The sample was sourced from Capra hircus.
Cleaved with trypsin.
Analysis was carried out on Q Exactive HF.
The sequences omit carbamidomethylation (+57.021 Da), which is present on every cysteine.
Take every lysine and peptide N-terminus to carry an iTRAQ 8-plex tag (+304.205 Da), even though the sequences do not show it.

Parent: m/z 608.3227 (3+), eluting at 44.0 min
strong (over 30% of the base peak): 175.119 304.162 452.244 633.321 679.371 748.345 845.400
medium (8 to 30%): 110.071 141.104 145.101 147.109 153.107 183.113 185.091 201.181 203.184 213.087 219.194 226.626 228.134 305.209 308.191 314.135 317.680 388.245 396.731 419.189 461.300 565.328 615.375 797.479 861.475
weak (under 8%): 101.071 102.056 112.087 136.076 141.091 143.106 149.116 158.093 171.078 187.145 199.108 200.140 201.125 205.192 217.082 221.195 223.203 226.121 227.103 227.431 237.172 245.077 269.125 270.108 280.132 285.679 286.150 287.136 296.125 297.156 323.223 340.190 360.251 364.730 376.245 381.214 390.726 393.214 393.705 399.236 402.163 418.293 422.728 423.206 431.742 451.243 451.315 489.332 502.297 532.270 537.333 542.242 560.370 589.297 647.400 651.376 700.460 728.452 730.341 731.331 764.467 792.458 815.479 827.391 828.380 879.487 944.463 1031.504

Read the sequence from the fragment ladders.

Neutral precursor mass: 1821.946 Da, from m/z 608.3227 at charge 3+.

y-ion ladder, read starting at the C-terminus, from H2O plus a proton (19.018):
y1 175.119: +156.101 = R
y2 304.162: +129.043 = E
y3 419.189: +115.027 = D
y4 532.270: +113.081 = L/I
y5 633.321: +101.051 = T
y6 748.345: +115.024 = D
y7 845.400: +97.055 = P
y8 944.463: +99.063 = V
y9 1031.504: +87.041 = S
Remaining mass between the last y ion and MH+: 791.45 = residues left unassigned

The b ions, taken from the N-terminus, build up from a proton (1.007):
b1 452.244: +451.237 = M(+15.99) with the terminal +304.21
b2 565.328: +113.084 = L/I
b3 679.371: +114.043 = N
b4 792.458: +113.087 = L/I
b5 879.487: +87.029 = S

Matched peptide: M(+15.99)INLSVPDTIDER. Calculated mass: 1821.945 Da. The mass differences alone cannot distinguish L from I.

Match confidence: 0.99
Peak identities:
imm. E: 102.056
imm. R-NH3: 112.087
y1-NH3: 158.093
y1: 175.119
internal LS-H2O: 183.113
internal PD-CO: 185.091
internal IN-CO: 200.140
internal LS: 201.125
internal PD: 213.087
internal DT: 217.082
internal IN: 228.134
internal DE: 245.077
y2-H2O: 286.150
y2-NH3: 287.136
internal PDT-H2O: 296.125
y2: 304.162
internal PDT: 314.135
y3-NH3: 402.163
y3: 419.189
y7++: 423.206
b1: 452.244
y4: 532.270
a2: 537.333
internal PDTID: 542.242
b2: 565.328
b3-CH4SO: 615.375
y5: 633.321
a3: 651.376
b3: 679.371
y6-H2O: 730.341
y6-NH3: 731.331
y6: 748.345
a4: 764.467
b4: 792.458
y7-H2O: 827.391
y7-NH3: 828.380
y7: 845.400
b5-H2O: 861.475
b5: 879.487
y8: 944.463
y9: 1031.504